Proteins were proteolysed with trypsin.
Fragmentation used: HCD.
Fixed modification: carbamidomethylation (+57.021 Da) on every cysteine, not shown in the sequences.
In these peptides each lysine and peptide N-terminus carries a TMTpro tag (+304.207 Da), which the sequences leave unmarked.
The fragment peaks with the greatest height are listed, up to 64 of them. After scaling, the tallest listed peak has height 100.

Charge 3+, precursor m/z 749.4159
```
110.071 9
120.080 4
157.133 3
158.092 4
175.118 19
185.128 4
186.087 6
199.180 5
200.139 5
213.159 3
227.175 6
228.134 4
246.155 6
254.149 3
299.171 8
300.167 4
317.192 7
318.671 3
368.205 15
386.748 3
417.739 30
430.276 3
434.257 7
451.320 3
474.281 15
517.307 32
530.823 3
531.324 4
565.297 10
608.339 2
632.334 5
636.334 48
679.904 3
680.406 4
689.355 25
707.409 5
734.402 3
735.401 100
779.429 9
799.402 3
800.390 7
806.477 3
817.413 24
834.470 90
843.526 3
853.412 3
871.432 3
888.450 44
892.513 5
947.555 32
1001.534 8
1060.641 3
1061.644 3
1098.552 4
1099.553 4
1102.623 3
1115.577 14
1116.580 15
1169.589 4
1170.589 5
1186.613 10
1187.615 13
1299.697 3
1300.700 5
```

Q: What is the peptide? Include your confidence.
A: EMAVVLLANLAQGDSLAAR
Match probability: 90%

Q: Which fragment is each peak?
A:
- 175.118: y1
- 246.155: y2
- 317.192: y3
- 430.276: y4
- 517.307: y5
- 632.334: y6
- 689.355: y7
- 817.413: y8
- 888.450: y9
- 1001.534: y10
- 1115.577: y11
- 1186.613: y12
- 1299.697: y13
- 434.257: b1
- 565.297: b2
- 636.334: b3
- 735.401: b4
- 834.470: b5
- 947.555: b6
- 1060.641: b7
- 158.092: y1-NH3
- 300.167: y3-NH3
- 799.402: y8-H2O
- 800.390: y8-NH3
- 871.432: y9-NH3
- 1098.552: y11-NH3
- 1169.589: y12-NH3
- 608.339: a3
- 707.409: a4
- 806.477: a5
- 157.133: int(LA-CO)
- 185.128: int(LA)
- 186.087: int(AN)
- 199.180: int(LL-CO)
- 200.139: int(NL-CO)
- 213.159: int(VL)
- 227.175: int(LL)
- 228.134: int(NL)
- 299.171: int(LAN)
- 1061.644: b7 M+1
- 1099.553: y11-NH3 M+1
- 1116.580: y11 M+1
- 1170.589: y12-NH3 M+1
- 1187.615: y12 M+1
- 1300.700: y13 M+1

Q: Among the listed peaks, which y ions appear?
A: y1, y2, y3, y4, y5, y6, y7, y8, y9, y10, y11, y12 and y13.

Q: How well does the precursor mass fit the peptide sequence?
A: -7.4 ppm, based on a calculated m/z of 749.4214.